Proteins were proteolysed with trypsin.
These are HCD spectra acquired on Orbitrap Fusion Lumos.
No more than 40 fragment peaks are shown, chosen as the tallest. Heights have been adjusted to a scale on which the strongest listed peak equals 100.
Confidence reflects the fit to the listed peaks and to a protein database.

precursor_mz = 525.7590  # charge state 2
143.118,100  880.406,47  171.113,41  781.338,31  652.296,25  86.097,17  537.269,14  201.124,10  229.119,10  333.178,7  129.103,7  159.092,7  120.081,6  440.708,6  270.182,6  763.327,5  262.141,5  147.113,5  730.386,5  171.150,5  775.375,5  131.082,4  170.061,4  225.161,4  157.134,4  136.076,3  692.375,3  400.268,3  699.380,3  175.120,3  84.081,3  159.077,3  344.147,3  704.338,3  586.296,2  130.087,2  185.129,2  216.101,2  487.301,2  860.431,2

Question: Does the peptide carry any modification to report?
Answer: No, there is none to report.

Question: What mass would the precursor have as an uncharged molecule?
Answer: Using (m/z − 1.00728) × 2, the mass is 1049.503 Da.

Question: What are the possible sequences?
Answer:
1. AVVEDGFADK (confident, 99%)

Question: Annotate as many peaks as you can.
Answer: 84.081 [imm K-NH3], 120.081 [imm F], 129.103 [y1-H2O], 130.087 [y1-NH3], 143.118 [a2], 147.113 [y1], 171.113 [b2], 201.124 [internal VE-CO], 229.119 [internal VE], 262.141 [y2], 270.182 [b3], 333.178 [y3], 344.147 [internal VED], 440.708 [y8 2+], 537.269 [y5], 652.296 [y6], 763.327 [y7-H2O], 781.338 [y7], 880.406 [y8]

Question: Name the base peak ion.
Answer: m/z 143.118, ion a2, the first 2 residues (AV), charge 1+, minus CO.

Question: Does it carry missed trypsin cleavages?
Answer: The peptide contains none.